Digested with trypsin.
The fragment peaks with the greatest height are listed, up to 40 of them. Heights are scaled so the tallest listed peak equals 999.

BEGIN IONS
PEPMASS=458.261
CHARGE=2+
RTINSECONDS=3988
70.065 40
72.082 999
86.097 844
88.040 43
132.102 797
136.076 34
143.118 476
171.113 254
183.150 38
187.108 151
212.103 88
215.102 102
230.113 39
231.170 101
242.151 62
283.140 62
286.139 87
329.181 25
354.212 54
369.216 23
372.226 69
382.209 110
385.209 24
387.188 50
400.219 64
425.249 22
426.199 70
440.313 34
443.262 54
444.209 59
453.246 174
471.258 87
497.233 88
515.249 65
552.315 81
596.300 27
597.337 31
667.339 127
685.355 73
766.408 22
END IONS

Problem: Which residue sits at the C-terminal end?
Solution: Leucine or isoleucine, written L/I.

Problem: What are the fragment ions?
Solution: y(1) (132.10), y(2) (231.17), b(2) (171.11), b(3) (242.15), b(5) (400.22), b(6) (471.26), b(8) (685.36), b(5)-H2O (382.21), b(6)-H2O (453.25), b(7)-H2O (552.32), b(8)-H2O (667.34), b(9)-H2O (766.41), a(2) (143.12), a(5) (372.23), a(6) (443.26), internal-VD-CO (187.11), internal-AGT-H2O (212.10), internal-VD (215.10), internal-AGT (230.11), internal-AVD (286.14), internal-GTAV (329.18), internal-AVDV (385.21), internal-TAVD (387.19), imm(V) (72.08), imm(L/I) (86.10), imm(D) (88.04)

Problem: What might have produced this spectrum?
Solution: GLAGTAVDVL
Reliability: 0.99

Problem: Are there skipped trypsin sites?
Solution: It has none.

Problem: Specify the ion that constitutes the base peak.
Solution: m/z 72.082 is due to imm(V), that is, the immonium ion of valine.